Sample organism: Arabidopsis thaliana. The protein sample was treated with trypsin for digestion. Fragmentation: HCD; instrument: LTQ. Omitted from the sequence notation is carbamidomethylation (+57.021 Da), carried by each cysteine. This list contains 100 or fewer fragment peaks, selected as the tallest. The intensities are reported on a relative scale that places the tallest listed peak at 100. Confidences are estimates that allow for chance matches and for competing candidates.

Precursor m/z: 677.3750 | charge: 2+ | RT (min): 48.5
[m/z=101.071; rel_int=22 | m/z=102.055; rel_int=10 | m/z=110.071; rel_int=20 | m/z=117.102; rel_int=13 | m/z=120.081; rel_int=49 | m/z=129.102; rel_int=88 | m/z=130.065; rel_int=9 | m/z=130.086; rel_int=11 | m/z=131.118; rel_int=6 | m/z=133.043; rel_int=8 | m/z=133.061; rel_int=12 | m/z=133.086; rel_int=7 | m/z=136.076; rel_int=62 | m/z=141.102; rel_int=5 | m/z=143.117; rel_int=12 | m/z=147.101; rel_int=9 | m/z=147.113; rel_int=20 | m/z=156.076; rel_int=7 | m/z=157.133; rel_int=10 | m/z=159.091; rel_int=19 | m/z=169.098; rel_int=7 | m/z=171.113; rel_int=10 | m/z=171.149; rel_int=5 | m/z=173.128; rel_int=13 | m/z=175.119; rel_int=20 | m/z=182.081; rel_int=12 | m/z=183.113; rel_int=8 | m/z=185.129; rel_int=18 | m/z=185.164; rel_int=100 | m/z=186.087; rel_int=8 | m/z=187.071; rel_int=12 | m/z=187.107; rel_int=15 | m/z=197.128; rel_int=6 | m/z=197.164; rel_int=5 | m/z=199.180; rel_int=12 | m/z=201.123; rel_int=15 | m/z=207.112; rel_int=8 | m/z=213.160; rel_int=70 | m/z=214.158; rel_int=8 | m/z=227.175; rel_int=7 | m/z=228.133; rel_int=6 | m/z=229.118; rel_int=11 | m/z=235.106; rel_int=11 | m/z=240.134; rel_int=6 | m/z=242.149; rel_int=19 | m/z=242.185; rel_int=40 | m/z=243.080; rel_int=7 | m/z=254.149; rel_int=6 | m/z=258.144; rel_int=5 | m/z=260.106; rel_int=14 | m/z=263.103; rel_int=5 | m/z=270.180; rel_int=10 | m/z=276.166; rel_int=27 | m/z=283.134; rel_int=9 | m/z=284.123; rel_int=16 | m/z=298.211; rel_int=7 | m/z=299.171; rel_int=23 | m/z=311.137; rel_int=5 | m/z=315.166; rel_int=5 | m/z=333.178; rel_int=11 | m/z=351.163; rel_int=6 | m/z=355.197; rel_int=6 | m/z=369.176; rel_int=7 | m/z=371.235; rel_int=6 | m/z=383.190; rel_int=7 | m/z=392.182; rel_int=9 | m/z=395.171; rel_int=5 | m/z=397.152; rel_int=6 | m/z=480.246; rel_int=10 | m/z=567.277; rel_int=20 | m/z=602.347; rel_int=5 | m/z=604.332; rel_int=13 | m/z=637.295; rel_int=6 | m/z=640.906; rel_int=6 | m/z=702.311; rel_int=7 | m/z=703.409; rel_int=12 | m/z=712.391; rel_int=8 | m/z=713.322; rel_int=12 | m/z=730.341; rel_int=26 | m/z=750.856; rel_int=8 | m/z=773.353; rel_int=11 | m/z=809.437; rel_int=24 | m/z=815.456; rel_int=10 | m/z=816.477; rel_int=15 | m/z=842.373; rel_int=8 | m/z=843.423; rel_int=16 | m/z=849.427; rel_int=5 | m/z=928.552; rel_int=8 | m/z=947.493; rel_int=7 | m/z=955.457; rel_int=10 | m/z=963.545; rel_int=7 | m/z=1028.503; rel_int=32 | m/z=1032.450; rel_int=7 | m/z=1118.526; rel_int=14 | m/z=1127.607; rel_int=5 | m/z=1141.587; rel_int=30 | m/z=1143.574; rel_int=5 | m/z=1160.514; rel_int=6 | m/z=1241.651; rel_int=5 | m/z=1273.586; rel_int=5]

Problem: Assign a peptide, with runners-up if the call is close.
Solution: LVLGQIYSFGEK
Probability: 99%

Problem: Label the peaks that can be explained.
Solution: 101.071 [imm. Q]; 102.055 [imm. E]; 120.081 [imm. F]; 129.102 [y1-H2O]; 130.086 [y1-NH3]; 136.076 [imm. Y]; 147.113 [y1]; 185.164 [a2]; 213.160 [b2]; 258.144 [y2-H2O]; 270.180 [internal VLG]; 299.171 [internal LGQ]; 315.166 [y3-H2O]; 333.178 [y3]; 480.246 [y4]; 567.277 [y5]; 730.341 [y6]; 843.423 [y7]; 1028.503 [y9]; 1141.587 [y10]
Likely interfering peptide: VCNSLALLQCVASHSDTR (3+, m/z 677.66): 175.119 [y1]; 260.106 [b2]; 276.166 [y2]; 702.311 [y6]; 773.353 [y7]; 1032.450 [y9]; 1160.514 [y10]; 1273.586 [y11]